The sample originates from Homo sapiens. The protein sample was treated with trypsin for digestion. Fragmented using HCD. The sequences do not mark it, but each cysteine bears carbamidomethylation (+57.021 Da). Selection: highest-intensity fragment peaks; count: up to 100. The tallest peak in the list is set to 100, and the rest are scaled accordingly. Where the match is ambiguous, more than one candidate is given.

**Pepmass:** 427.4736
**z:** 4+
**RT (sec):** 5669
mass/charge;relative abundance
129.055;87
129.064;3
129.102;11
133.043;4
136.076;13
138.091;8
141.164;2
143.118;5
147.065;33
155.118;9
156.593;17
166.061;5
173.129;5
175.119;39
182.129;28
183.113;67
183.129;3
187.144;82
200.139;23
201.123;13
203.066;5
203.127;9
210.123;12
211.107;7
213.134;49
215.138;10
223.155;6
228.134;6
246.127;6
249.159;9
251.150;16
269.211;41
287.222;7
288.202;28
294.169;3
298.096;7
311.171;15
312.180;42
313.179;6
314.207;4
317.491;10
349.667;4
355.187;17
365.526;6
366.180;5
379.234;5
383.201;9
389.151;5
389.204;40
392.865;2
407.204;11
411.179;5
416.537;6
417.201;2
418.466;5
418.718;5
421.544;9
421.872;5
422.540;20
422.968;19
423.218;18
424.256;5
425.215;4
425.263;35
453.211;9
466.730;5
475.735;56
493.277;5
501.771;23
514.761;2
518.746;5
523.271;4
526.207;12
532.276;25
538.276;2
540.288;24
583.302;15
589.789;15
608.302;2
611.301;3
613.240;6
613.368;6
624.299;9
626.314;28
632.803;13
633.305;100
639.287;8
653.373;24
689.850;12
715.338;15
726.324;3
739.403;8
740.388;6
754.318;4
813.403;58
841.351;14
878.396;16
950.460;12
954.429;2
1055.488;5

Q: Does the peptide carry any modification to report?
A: The answer is no.

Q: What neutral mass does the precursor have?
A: Computed: 1705.865 Da. Method: (m/z − 1.00728) × 4.

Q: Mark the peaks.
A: 175.12: y1, 312.18: y2, 156.59: y2 2+, 425.26: y3, 213.13: y3 2+, 540.29: y4, 653.37: y5, 813.40: y6, 407.20: y6 2+, 950.46: y7, 475.74: y7 2+, 317.49: y7 3+, 532.28: y8 2+, 355.19: y8 3+, 589.79: y9 2+, 633.31: y10 2+, 422.54: y10 3+, 689.85: y11 2+, 228.13: b2, 294.17: y2-H2O, 466.73: y7-H2O 2+, 624.30: y10-H2O 2+, 210.12: b2-H2O, 211.11: b2-NH3, 311.17: b3-H2O, 424.26: b4-H2O, 626.31: b6-H2O, 739.40: b7-H2O, 740.39: b7-NH3, 518.75: b9-H2O 2+, 632.80: b11-H2O 2+, 200.14: a2, 422.97: precursor-H2O 4+, 423.22: precursor-NH3 4+, 173.13: int(VT-CO), 183.11: int(VT-H2O), 187.14: int(TL-CO), 201.12: int(VT), 203.07: int(SD), 215.14: int(TL), 223.16: int(LH-CO), 251.15: int(LH), 298.10: int(HC), 314.21: int(VTL), 389.15: int(CLD), 411.18: int(LHC), 417.20: int(TLSD), 453.21: int(SDLH), 526.21: int(DLHC), 133.04: immonium C(cam)

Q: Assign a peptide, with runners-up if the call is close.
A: QVTLSDLHCLDLHR (near certain, 99%)

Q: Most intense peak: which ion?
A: That's y10 2+ at m/z 633.305, in other words the last 10 residues (SDLHCLDLHR), charge 2+.

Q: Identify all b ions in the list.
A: b2.

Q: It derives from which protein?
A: Kelch domain-containing protein 4 (KLHDC4, Q8TBB5), residues 457 to 470.

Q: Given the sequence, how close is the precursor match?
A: The m/z should be 427.4715 in theory, so the error is +4.9 ppm.